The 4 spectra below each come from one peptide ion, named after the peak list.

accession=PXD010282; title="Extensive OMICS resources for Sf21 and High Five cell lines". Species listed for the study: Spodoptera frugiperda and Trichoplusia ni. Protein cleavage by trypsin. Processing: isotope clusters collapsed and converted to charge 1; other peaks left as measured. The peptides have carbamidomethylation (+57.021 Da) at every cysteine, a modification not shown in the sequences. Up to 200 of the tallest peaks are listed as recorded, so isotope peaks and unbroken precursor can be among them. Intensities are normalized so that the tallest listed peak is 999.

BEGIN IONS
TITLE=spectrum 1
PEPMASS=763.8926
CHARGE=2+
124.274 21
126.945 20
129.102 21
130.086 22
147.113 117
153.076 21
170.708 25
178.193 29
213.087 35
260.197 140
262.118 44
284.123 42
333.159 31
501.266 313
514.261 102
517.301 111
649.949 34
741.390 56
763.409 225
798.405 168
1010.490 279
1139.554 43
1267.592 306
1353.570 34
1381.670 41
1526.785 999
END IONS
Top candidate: REIDNLGPDAGELK (90%)
Modified residues: none
Molecular formula: C64H107N19O24
Explained intensity: 73%
What each peak is: 129.102 [y1-H2O], 130.086 [y1-NH3], 147.113 [y1], 213.087 [internal-PD], 260.197 [y2], 284.123 [internal-PDA], 514.261 [b4], 517.301 [y5], 741.390 [b6], 798.405 [b7], 1010.490 [b9], 1267.592 [b12], 1526.785 [precursor]

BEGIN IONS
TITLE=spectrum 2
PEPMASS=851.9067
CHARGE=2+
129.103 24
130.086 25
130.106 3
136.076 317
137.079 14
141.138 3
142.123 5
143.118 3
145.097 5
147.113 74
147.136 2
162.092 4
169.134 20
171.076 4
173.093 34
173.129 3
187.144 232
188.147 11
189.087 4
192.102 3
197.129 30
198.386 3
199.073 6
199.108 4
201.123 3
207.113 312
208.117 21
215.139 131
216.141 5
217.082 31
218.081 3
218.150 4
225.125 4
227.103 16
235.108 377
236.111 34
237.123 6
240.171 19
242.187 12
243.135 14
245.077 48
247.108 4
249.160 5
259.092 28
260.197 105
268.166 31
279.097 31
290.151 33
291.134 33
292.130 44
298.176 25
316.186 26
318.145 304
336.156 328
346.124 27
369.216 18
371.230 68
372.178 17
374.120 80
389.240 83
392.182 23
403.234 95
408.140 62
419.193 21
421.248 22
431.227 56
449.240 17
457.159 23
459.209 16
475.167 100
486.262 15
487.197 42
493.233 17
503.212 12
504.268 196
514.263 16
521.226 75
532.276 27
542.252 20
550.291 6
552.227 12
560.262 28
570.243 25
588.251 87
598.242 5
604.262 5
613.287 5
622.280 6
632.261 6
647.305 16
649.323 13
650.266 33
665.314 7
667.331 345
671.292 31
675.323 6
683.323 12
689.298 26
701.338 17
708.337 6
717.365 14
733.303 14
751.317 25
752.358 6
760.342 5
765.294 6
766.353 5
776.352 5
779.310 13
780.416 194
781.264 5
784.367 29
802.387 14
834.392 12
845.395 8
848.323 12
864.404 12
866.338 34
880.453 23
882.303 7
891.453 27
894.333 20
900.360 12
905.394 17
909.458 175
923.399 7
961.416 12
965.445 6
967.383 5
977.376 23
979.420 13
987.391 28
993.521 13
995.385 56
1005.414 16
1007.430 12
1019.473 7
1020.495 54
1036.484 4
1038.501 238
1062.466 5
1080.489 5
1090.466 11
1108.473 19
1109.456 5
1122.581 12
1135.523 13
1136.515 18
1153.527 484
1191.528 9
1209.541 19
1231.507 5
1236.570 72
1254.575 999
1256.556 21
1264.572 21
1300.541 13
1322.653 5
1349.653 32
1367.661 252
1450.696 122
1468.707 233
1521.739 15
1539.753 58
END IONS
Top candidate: YATLTDEEIYDELK (99%)
Modified residues: none
Molecular formula: C76H115N15O29
Explained intensity: 83%
Protein match: non-specific serine/threonine protein kinase (LOC113505822, A0A7E5WUE4)
Residues: 198-211
What each peak is: 129.103 [y1-H2O], 130.086 [y1-NH3], 130.106 [y1-H2O isotope], 136.076 [imm Y], 137.079 [imm Y isotope], 145.097 [internal-AT-CO], 147.113 [y1], 173.093 [internal-AT], 187.144 [internal-TL-CO], 188.147 [internal-TL-CO isotope], 189.087 [internal-TD-CO], 197.129 [internal-TL-H2O], 199.073 [internal-TD-H2O], 207.113 [a2], 208.117 [a2 isotope], 215.139 [internal-TL], 216.141 [internal-TL isotope], 217.082 [internal-TD], 225.125 [internal-EI-H2O], 235.108 [b2], 236.111 [b2 isotope], 242.187 [y2-H2O], 243.135 [internal-EI], 245.077 [internal-DE], 259.092 [internal-EE], 260.197 [y2], 279.097 [internal-YD], 298.176 [internal-TLT-H2O], 316.186 [internal-TLT], 318.145 [b3-H2O], 336.156 [b3], 346.124 [internal-TDE], 371.230 [y3-H2O], 372.178 [internal-EEI], 374.120 [internal-DEE], 389.240 [y3], 392.182 [internal-IYD], 408.140 [internal-YDE], 421.248 [a4], 431.227 [b4-H2O], 449.240 [b4], 459.209 [internal-LTDE], 475.167 [internal-TDEE], 486.262 [y4-H2O], 504.268 [y4], 521.226 [internal-EIYD], 532.276 [b5-H2O], 550.291 [b5], 647.305 [b6-H2O], 649.323 [y5-H2O], 665.314 [b6], 667.331 [y5], 675.323 [y11-H2O++], 776.352 [b7-H2O], 780.416 [y6], 891.453 [y7-H2O], 905.394 [b8-H2O], 909.458 [y7], 923.399 [b8], 1020.495 [y8-H2O], 1036.484 [b9], 1038.501 [y8], 1135.523 [y9-H2O], 1153.527 [y9], 1236.570 [y10-H2O], 1254.575 [y10], 1349.653 [y11-H2O], 1367.661 [y11], 1450.696 [y12-H2O], 1468.707 [y12], 1521.739 [y13-H2O], 1539.753 [y13]

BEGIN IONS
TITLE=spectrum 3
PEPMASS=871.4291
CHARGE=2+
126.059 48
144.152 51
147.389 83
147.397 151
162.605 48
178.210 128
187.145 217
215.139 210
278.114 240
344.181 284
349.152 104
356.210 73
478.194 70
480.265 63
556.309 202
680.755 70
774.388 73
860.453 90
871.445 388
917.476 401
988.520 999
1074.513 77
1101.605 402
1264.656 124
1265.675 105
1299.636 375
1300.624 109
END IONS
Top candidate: YNAEYIAGGSVQNSLR (90%)
Modified residues: none
Molecular formula: C75H116N22O26
Explained intensity: 47%
Protein match: Adenosine kinase (LOC113503681, A0A7E5WMF2)
Residues: 85-100
What each peak is: 278.114 [b2], 349.152 [b3], 478.194 [b4], 860.453 [y8], 917.476 [y9], 988.520 [y10], 1101.605 [y11], 1264.656 [y12]

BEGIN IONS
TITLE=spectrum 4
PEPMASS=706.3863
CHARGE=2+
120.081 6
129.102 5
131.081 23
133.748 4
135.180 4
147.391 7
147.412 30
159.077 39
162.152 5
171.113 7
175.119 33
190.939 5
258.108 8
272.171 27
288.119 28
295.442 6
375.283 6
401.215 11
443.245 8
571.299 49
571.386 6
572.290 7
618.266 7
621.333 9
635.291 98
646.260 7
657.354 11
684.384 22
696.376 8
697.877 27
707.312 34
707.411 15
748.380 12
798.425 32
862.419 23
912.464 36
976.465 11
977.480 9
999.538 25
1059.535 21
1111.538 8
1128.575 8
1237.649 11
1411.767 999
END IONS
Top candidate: VAIENATGVRPER (90%)
Modified residues: none
Molecular formula: C59H102N20O20
Explained intensity: 66%
What each peak is: 171.113 [b2], 175.119 [y1], 401.215 [y3], 443.245 [y8++], 621.333 [y11++], 696.376 [y6-NH3], 697.877 [precursor-NH3++], 999.538 [y9], 1111.538 [y10-NH3], 1128.575 [y10], 1237.649 [b12], 1411.767 [precursor]